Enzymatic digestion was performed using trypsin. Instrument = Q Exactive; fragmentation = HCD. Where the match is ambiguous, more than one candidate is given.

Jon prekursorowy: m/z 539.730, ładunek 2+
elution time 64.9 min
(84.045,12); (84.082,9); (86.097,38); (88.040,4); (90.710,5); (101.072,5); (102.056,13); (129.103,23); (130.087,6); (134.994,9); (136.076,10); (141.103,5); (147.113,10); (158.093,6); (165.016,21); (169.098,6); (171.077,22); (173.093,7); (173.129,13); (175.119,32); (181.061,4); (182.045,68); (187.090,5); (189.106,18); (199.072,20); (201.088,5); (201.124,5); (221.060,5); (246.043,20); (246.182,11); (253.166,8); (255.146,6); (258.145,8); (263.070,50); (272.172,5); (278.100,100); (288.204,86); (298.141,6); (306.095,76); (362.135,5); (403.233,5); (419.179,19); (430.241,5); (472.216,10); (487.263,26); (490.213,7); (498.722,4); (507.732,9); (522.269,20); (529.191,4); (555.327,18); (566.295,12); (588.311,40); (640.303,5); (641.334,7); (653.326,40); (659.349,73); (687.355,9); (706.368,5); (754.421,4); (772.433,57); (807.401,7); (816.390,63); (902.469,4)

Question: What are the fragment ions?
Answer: 175.119 y1 | 288.204 y2 | 403.233 y3 | 566.295 y4 | 653.326 y5 | 816.390 y6 | 263.070 b2 | 158.093 y1-17 | 199.072 b2-64 | 362.135 b3-64 | 88.040 a1 | 507.732 p-64^2 | 529.191 int YSYD | 86.097 imm(L/I) | 136.076 imm(Y)

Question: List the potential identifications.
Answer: DM(ox)YSYDIR (99%)

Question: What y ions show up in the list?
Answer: y1, y2, y3, y4, y5 and y6.